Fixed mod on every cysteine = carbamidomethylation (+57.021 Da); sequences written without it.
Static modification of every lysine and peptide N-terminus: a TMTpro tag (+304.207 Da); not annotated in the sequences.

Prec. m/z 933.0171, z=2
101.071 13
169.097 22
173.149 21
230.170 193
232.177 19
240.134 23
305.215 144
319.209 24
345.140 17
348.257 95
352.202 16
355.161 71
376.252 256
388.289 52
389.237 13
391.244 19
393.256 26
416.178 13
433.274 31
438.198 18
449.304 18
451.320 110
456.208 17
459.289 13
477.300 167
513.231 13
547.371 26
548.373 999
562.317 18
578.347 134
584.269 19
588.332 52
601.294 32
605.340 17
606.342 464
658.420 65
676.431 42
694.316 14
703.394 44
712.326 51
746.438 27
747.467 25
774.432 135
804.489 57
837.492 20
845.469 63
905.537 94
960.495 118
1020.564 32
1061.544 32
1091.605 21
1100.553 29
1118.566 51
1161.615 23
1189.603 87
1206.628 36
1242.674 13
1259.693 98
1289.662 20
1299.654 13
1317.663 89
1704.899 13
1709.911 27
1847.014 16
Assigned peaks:
  451.320 y1 +K
  548.373 y2 +P
  676.431 y3 +Q
  747.467 y4 +A
  804.489 y5 +G
  905.537 y6 +T
  1020.564 y7 +D
  1091.605 y8 +A
  1259.693 y10 +PA
  376.252 b1 +A
  477.300 b2 +T
  606.342 b3 +E
  703.394 b4 +P
  774.432 b5 +A
  845.469 b6 +A
  960.495 b7 +D
  1061.544 b8 +T
  1118.566 b9 +G
  1189.603 b10 +A
  1317.663 b11 +Q
  658.420 y3-H2O
  1242.674 y10-NH3
  459.289 b2-H2O
  588.332 b3-H2O
  1100.553 b9-H2O
  1299.654 b11-H2O
  348.257 a1
  449.304 a2
  578.347 a3
  746.438 a5
  1161.615 a10
  1289.662 a11
  169.097 int PA
  240.134 int PAA
  345.140 int ADTG
  355.161 int PAAD
  456.208 int PAADT
  513.231 int PAADTG
  101.071 Q immonium
  305.215 tag ion
Leading candidate: ATEPAADTGAQPK 99%
PTMs: only the fixed ones
Mass error: +0.5 ppm
Matched intensity: 84%
Residues the ladder does not order: none

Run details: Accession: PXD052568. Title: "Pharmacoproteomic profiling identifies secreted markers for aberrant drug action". The sample originates from Homo sapiens. Sample conditions: strain: HepaRG. The proteins underwent trypsin digestion.